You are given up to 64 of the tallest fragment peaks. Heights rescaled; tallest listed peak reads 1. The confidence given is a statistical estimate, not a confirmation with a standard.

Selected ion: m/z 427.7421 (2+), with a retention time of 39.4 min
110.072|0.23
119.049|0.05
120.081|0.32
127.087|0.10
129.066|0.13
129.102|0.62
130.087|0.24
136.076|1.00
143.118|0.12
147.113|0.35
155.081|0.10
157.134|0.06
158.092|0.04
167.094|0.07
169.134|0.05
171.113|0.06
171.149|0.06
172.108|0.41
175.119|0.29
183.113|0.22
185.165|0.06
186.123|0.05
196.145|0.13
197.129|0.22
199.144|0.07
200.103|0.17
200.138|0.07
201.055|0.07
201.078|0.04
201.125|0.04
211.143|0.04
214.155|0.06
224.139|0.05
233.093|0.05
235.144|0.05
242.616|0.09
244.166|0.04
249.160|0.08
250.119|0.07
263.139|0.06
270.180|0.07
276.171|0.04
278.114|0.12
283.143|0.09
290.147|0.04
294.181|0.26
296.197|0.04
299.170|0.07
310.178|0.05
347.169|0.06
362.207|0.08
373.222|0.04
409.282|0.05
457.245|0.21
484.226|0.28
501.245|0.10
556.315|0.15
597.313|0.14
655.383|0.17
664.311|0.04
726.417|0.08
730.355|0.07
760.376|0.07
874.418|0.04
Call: (cam)-AAVVYFK
Confidence in the match: 0.90
Alternative assignments: none close
Chemical formula: C42H63N9O10
Mass error: -0.2 ppm
Matched intensity: 57%
Bond coverage: 6 of 6
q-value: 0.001
Protein: Uncharacterized protein (GEV33_006484, A0A8J6LE66)
Observed mass: 853.470 Da
Order taken from the database: none
Peak identities:
imm. F	120.081
b1	129.066
y1-18	129.102
y1-17	130.087
imm. Y	136.076
AV-28 internal	143.118
y1	147.113
AV internal	171.113
VV-28 internal	171.149
a2	172.108
VV internal	199.144
b2	200.103
VY-28 internal	235.144
VY internal	263.139
AVV internal	270.180
y2-18	276.171
y2	294.181
b3	299.170
VVY internal	362.207
y3	457.245
y4	556.315
y5	655.383
y6	726.417

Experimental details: The sample under study is from Tenebrio molitor. Recorded for this sample: material: ovary; time: 1 days post-eclosion. Proteins were cut into peptides with trypsin. Which instrument and fragmentation? Q Exactive HF and HCD.